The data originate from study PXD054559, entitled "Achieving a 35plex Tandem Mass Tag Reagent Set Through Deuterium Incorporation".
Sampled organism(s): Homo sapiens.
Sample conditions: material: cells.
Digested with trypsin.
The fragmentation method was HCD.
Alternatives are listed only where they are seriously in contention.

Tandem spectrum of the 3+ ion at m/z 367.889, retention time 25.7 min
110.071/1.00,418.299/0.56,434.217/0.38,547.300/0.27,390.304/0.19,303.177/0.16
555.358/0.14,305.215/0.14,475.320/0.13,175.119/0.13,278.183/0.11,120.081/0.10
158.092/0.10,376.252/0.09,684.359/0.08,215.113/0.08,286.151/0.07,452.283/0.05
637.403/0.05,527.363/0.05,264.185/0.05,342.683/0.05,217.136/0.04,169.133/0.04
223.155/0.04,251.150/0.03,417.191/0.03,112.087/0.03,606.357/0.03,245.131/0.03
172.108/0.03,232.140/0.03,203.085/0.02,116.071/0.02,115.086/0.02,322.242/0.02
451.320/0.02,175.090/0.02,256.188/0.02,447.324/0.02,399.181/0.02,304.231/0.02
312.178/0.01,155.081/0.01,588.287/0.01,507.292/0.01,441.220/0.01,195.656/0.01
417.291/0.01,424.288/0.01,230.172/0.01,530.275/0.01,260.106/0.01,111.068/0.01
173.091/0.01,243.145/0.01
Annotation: y1 (175.119) | y2 (232.140) | y3 (303.177) | y4 (434.217) | y5 (547.300) | y6 (684.359) | y6 2+ (342.683) | b1 (418.299) | b2 (555.358) | b2 2+ (278.183) | y1-NH3 (158.092) | y2-NH3 (215.113) | y3-NH3 (286.151) | y4-NH3 (417.191) | y5-NH3 (530.275) | a1 (390.304) | a2 (527.363) | int MA-CO (175.090) | int MA (203.085) | int LM-CO (217.136) | int HL-CO (223.155) | int LM (245.131) | int HL (251.150) | int MAG (260.106) | H immonium (110.071) | R-NH3 immonium (112.087) | cleaved tag (305.215)
Peptide: [TMTpro]-IHLMAGR (50%) / [TMTpro]-LHIMAGR (50%)